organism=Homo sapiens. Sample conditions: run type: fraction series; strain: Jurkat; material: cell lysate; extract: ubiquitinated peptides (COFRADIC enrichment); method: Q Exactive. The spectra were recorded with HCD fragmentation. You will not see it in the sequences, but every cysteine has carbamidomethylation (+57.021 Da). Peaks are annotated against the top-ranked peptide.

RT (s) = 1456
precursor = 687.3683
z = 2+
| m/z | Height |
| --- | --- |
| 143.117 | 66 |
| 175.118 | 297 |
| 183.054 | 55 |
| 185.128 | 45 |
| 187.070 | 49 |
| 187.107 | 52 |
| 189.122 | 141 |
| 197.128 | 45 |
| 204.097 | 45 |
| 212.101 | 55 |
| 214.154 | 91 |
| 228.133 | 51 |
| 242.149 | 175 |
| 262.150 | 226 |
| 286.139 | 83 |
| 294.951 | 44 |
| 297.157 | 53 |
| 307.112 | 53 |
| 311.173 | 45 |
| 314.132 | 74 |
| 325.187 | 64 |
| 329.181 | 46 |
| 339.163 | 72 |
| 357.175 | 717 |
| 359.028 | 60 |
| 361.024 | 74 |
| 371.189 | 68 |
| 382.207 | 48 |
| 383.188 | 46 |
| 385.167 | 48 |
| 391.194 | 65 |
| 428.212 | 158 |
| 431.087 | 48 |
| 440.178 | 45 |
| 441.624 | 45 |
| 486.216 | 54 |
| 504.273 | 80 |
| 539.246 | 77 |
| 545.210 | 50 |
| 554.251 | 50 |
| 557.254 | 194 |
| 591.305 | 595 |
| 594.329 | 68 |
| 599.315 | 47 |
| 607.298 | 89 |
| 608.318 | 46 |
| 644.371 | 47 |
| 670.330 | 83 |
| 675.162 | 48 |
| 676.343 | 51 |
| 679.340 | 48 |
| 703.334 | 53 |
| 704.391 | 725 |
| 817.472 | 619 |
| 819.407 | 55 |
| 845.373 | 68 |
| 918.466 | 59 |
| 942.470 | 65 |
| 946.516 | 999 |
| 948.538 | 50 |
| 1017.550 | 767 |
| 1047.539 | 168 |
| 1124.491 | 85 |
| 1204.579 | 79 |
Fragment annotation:
175.118	y1 +R
262.150	y2 +S
391.194	y3 +E
504.273	y4 +L
591.305	y5 +S
704.391	y6 +L
817.472	y7 +I
946.516	y8 +E
1017.550	y9 +A
329.181	KAE internal
Proposed sequence: (ac)-WKAEILSLESR (very likely, 90%)
Elemental formula: C62H100N16O19
Theoretical neutral mass: 1372.7351 Da
Mass error: -9.5 ppm
Intensity explained: 50%
Bonds covered: 9 of 10
From protein: RING finger protein 214 (RNF214, Q8ND24)
Protein positions: 349-359
Measured neutral mass: 1372.722 Da
Order not shown by the fragments: W1-K2